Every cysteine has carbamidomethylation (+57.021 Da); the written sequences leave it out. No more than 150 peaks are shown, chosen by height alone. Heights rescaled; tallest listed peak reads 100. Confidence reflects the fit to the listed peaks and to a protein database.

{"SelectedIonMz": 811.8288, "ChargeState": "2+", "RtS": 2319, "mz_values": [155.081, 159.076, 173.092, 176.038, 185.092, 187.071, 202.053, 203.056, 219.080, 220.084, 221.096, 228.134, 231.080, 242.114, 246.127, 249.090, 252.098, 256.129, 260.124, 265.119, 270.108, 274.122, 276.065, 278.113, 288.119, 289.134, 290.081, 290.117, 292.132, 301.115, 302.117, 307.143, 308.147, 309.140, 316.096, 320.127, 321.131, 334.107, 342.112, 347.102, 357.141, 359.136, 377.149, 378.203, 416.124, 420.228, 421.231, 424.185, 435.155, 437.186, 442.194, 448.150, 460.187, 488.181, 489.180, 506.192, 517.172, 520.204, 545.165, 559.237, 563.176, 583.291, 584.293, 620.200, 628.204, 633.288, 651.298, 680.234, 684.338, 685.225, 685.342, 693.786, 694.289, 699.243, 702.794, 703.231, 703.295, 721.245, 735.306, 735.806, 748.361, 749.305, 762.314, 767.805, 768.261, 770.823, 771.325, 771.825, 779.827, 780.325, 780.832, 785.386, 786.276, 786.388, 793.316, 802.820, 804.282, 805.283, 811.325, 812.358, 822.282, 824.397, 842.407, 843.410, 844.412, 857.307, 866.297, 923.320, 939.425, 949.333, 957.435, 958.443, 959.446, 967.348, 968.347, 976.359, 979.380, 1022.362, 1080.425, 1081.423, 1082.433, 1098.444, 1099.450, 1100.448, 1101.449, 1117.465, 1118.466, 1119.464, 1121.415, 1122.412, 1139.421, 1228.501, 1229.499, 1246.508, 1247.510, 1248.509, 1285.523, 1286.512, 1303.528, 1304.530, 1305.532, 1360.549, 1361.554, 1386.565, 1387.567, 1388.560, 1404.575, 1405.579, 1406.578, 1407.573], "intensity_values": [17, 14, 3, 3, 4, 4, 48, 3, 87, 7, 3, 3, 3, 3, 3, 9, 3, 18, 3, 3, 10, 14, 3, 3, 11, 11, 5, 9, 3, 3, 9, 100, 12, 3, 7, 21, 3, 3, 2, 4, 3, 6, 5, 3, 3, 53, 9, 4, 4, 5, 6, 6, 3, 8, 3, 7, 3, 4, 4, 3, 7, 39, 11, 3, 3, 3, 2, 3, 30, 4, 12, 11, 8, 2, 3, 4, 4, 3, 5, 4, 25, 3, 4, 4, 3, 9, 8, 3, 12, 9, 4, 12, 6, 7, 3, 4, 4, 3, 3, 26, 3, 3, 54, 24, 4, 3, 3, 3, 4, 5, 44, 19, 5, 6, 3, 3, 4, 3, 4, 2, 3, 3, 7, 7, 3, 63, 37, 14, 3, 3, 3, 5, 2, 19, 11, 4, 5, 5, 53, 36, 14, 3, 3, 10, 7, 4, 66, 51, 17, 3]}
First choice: AM[+15.9949]TGECDGTTYLCK
Probability: 99%
Mods: oxidation on M2
Calculated monoisotopic mass: 1621.6422 Da
Precursor error: +0.5 ppm
Intensity explained: 80%
Backbone bonds with an ion: 11 of 13
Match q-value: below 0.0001
Neutral mass: 1621.643 Da
Order taken from the database: A1-M2, C13-K14
Matched peaks:
| m/z | ion |
|---|---|
| 155.081 | b_2-CH4SO |
| 159.076 | int. TG |
| 187.071 | int. GE |
| 219.080 | b_2 |
| 220.084 | b_2 iso1 |
| 221.096 | int. M[+15.9949]T-CO |
| 231.080 | int. M[+15.9949]T-H2O |
| 242.114 | int. GTT-H2O |
| 246.127 | int. LC-CO |
| 249.090 | int. M[+15.9949]T |
| 256.129 | b_3-CH4SO |
| 260.124 | int. GTT |
| 265.119 | int. TY |
| 270.108 | int. TGE-H2O |
| 274.122 | int. LC |
| 276.065 | int. CD |
| 288.119 | int. TGE |
| 289.134 | y_2-H2O |
| 290.081 | int. EC |
| 290.117 | y_2-NH3 |
| 292.132 | a_3 |
| 302.117 | b_3-H2O |
| 307.143 | y_2 |
| 308.147 | y_2 iso1 |
| 320.127 | b_3 |
| 321.131 | b_3 iso1 |
| 347.102 | int. GEC |
| 359.136 | b_4-H2O |
| 377.149 | b_4 |
| 378.203 | int. TYL |
| 420.228 | y_3 |
| 421.231 | y_3 iso1 |
| 435.155 | int. M[+15.9949]TGE |
| 437.186 | int. YLC |
| 442.194 | b_5-CH4SO |
| 448.150 | int. TGEC |
| 488.181 | b_5-H2O |
| 489.180 | b_5-H2O iso1 |
| 506.192 | b_5 |
| 559.237 | y_9^2 |
| 583.291 | y_4 |
| 584.293 | y_4 iso1 |
| 684.338 | y_5 |
| 685.342 | y_5 iso1 |
| 693.786 | y_12-H2O^2 |
| 694.289 | y_12-H2O^2 iso1 |
| 702.794 | y_12^2 |
| 703.295 | y_12^2 iso1 |
| 779.827 | parent-CH4SO^2 |
| 780.325 | parent-CH4SO^2 iso1 |
| 780.832 | parent-CH4SO^2 iso2 |
| 785.386 | y_6 |
| 786.388 | y_6 iso1 |
| 802.820 | parent-H2O^2 |
| 824.397 | y_7-H2O |
| 842.407 | y_7 |
| 843.410 | y_7 iso1 |
| 844.412 | y_7 iso2 |
| 939.425 | y_8-H2O |
| 957.435 | y_8 |
| 958.443 | y_8 iso1 |
| 959.446 | y_8 iso2 |
| 1022.362 | b_10-H2O |
| 1099.450 | y_9-H2O |
| 1100.448 | y_9-NH3 |
| 1101.449 | y_9-NH3 iso1 |
| 1117.465 | y_9 |
| 1118.466 | y_9 iso1 |
| 1119.464 | y_9 iso2 |
| 1228.501 | y_10-H2O |
| 1229.499 | y_10-H2O iso1 |
| 1246.508 | y_10 |
| 1247.510 | y_10 iso1 |
| 1248.509 | y_10 iso2 |
| 1285.523 | y_11-H2O |
| 1303.528 | y_11 |
| 1304.530 | y_11 iso1 |
| 1305.532 | y_11 iso2 |
| 1386.565 | y_12-H2O |
| 1387.567 | y_12-H2O iso1 |
| 1388.560 | y_12-H2O iso2 |
| 1404.575 | y_12 |
| 1405.579 | y_12 iso1 |
| 1406.578 | y_12 iso2 |
| 1407.573 | y_12 iso3 |

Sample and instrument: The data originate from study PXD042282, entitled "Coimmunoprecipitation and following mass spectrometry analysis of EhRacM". Species sampled: Entamoeba histolytica HM-1:IMSS. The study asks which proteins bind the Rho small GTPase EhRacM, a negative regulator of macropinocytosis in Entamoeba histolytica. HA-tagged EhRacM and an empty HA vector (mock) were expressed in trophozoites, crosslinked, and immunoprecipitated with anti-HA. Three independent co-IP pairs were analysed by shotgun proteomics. Sample details: strain: HM-1:IMSS; material: trophozoites; genotype: empty vector (pEhEx-HA mock); treatment: DSP crosslinking; medium: BIS medium; extract: anti-HA co-immunoprecipitation eluate. The digesting enzyme was trypsin. The spectra were recorded on Orbitrap Fusion Lumos.